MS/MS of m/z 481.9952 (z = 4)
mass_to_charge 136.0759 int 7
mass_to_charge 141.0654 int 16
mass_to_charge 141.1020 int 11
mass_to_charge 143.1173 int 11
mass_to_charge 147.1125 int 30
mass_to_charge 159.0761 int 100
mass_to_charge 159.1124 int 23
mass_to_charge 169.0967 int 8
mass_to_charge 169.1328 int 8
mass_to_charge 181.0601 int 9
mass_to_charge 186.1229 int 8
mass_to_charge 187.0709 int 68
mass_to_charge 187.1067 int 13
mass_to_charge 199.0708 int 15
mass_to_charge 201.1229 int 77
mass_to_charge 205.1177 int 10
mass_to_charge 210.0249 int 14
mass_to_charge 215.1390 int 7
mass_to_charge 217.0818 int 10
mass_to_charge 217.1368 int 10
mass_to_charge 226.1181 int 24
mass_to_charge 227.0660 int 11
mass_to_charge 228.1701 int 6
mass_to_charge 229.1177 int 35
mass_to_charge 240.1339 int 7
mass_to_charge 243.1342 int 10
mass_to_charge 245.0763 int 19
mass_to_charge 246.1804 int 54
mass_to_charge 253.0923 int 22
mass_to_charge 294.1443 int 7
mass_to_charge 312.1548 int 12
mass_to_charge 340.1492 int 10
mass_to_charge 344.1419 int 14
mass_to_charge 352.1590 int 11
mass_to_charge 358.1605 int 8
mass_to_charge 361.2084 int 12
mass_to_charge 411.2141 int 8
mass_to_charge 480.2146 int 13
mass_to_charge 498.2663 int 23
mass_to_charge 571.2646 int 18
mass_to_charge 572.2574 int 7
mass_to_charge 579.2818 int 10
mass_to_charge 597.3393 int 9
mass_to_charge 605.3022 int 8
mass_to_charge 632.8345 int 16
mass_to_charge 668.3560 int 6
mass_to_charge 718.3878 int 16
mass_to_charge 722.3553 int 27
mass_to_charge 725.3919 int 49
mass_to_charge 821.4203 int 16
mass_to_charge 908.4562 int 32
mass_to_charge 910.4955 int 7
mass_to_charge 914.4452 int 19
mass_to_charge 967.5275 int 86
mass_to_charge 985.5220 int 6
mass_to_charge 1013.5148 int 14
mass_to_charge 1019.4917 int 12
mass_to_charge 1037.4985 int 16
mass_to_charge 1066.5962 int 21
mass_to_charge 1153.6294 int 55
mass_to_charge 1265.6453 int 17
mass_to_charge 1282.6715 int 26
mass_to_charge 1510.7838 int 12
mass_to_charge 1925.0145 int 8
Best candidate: DAVEDLESVGK[Carbamidomethyl]GAVHDVK (confidence 75%)
Peak labels:
147.1125  y1
159.0761  a2
159.1124  SV-CO internal
169.0967  SV-H2O internal
187.0709  b2
187.1067  SV internal
199.0708  ES-H2O internal
201.1229  VE-CO internal
215.1390  LE-CO internal
217.0818  ES internal
227.0660  ED-H2O internal
228.1701  y2-H2O
229.1177  VE internal
243.1342  LE internal
245.0763  ED internal
246.1804  y2
253.0923  HD internal
340.1492  EDL-H2O internal
344.1419  VED internal
352.1590  VHD internal
358.1605  EDL internal
361.2084  y3
498.2663  y4
597.3393  y5
632.8345  y12-H2O^2
725.3919  y7
967.5275  y9
1066.5962  y10
1153.6294  y11
1265.6453  y12-NH3
1282.6715  y12
1510.7838  y14

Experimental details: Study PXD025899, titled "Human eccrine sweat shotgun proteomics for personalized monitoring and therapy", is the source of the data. The analysed material came from Homo sapiens. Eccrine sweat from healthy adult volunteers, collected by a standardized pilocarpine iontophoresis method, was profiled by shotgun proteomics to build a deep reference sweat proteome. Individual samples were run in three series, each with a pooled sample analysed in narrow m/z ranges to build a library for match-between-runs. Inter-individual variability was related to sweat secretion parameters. The peptides result from digestion with trypsin. Which instrument? Q Exactive Plus. Fragment m/z values are singly charged equivalents where a charge could be assigned, and as recorded otherwise.